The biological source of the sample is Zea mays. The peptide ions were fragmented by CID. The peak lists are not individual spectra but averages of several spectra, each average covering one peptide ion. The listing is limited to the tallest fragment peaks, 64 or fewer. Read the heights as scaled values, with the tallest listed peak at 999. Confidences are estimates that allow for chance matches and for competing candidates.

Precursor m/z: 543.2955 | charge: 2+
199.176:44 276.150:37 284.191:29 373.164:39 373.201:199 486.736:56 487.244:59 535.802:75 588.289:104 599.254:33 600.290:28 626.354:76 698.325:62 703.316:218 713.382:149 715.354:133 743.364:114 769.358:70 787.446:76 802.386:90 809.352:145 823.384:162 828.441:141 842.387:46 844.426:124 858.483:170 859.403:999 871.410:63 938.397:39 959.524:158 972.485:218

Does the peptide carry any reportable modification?
No, none to report.

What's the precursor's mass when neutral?
Computed: 1084.576 Da. Method: (m/z − 1.00728) × 2.

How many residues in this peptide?
Number of residues: 10.

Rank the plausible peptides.
IIGVDTNPEK (near certain, 99%)

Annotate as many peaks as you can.
199.176 a(2) | 276.150 y(2) | 284.191 b(3) | 373.164 internal-GVDT | 373.201 y(3) | 486.736 y(9)^2+ | 487.244 y(4) | 588.289 y(5) | 703.316 y(6) | 713.382 b(7) | 802.386 y(7) | 842.387 y(8)-NH3 | 859.403 y(8) | 972.485 y(9)

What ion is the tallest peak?
m/z 859.403: y(8), the last 8 residues (GVDTNPEK), charge 1+.

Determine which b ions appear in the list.
b3 and b7.

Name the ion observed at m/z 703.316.
The peak at m/z 703.316 belongs to y(6), i.e. the last 6 residues (DTNPEK), charge 1+.